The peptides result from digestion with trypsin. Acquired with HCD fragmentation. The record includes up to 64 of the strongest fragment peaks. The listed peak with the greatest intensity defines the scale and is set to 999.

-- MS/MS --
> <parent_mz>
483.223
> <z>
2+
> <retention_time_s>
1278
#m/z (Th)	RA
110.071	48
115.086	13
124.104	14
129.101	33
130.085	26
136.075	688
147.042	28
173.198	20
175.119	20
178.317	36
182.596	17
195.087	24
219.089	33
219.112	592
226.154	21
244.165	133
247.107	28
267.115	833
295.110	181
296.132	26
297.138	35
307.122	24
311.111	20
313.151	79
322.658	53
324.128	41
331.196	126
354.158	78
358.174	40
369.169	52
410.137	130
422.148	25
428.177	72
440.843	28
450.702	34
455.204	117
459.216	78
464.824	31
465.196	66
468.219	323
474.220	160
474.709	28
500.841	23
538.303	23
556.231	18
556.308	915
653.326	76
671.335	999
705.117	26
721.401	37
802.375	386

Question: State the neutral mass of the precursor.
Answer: That works out to 964.431 Da: (m/z − 1.00728) × 2.

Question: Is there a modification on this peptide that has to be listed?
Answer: No modification to report.

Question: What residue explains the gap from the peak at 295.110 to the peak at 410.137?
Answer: Subtraction gives 115.027, which matches the residue mass of aspartate (D) (115.027).

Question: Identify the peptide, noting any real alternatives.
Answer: YMDPQSPK (99%)

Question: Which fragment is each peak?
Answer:
129.10  y1-H2O+
130.09  y1-NH3+
136.08  immonium Y
226.15  y2-H2O+
244.17  y2+
267.12  a2+
295.11  b2+
313.15  internal PQS
331.20  y3+
410.14  b3+
428.18  internal DPQS
474.22  precursor-H2O++
474.71  precursor-NH3++
538.30  y5-H2O+
556.31  y5+
653.33  y6-H2O+
671.34  y6+
802.38  y7+

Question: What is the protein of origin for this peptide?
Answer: BY PROTMAP: gi|472580337|gb|EMS18147.1| Zn(2)-C6 fungal-type transcription factor [Rhodosporidium toruloides NP11] gi|647398400|emb|CDR42259.1| RHTO0S06e11804g1_1 [Rhodosporidium toruloides] (FGENESH: predicted gene_3.655, A0A0K3CBU6, Rhodotorula toruloides), residues 532 to 539; number of other genes with the same peptide: 1.

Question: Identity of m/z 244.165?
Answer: For m/z 244.165, the assignment is y2+: the last 2 residues (PK), charge 1+.

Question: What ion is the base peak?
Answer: The ion observed at m/z 671.335 is y6+. It represents the last 6 residues (DPQSPK), charge 1+.

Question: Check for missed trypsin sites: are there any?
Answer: Missed cleavages: none.